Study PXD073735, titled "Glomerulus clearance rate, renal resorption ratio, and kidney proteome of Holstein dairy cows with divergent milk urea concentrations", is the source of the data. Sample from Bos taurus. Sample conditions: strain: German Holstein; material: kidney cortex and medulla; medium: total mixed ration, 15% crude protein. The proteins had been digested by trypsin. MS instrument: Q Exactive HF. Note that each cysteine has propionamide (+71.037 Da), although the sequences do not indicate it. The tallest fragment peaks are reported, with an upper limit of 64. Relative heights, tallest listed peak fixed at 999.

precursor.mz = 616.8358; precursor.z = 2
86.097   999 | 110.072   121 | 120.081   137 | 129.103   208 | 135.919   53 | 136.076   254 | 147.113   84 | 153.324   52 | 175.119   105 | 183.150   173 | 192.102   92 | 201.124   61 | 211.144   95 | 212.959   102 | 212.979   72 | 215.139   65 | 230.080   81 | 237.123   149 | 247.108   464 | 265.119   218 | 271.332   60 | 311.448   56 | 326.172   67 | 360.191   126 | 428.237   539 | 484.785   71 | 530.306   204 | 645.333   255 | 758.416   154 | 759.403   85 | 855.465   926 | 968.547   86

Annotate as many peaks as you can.
175.119 y(1) +R
530.306 y(4) +IQN
645.333 y(5) +D
758.416 y(6) +I
855.465 y(7) +P
428.237 y(7)++
968.547 y(8) +L
484.785 y(8)++
265.119 b(2) +YT
247.108 b(2)-H2O
360.191 b(3)-H2O
237.123 a(2)
183.150 internal-LP-CO
211.144 internal-LP
215.139 internal-TL
326.172 internal-PID
86.097 L/I immonium
136.076 Y immonium

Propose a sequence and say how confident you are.
YTLPIDIQNR, 99%